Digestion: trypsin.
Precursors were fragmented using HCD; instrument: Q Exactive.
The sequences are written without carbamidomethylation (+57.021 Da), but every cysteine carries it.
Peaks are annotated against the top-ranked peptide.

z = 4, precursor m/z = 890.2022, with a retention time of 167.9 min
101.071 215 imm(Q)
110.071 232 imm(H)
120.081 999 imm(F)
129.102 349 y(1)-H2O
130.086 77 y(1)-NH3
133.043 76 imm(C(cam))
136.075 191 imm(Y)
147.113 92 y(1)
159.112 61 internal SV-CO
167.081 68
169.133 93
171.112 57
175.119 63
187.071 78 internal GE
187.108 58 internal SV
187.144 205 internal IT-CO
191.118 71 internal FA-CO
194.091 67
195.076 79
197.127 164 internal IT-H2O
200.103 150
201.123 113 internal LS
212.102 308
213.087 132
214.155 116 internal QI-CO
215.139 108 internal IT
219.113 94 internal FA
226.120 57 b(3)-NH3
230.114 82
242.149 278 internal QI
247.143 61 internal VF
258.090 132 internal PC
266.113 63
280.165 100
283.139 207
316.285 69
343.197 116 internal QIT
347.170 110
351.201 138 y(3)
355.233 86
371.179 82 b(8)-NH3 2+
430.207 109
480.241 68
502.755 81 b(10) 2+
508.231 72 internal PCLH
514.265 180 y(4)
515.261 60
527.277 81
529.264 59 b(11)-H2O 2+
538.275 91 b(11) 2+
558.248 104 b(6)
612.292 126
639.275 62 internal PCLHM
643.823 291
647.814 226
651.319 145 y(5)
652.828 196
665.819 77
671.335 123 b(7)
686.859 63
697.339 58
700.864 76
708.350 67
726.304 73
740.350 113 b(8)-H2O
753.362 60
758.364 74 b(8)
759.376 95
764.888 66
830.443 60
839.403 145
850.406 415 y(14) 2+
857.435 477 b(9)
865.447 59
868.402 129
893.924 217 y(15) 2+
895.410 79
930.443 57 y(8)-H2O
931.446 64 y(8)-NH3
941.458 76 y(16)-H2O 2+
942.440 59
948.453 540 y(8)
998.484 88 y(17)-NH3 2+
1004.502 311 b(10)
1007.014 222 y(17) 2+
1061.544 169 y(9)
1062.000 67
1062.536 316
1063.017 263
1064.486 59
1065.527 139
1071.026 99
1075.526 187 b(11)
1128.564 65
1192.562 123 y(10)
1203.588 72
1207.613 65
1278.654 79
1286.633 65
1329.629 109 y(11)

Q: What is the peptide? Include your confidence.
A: KGGEGELSVFAKQITLLSPCLHMLPAEHYGFK (confidence 90%)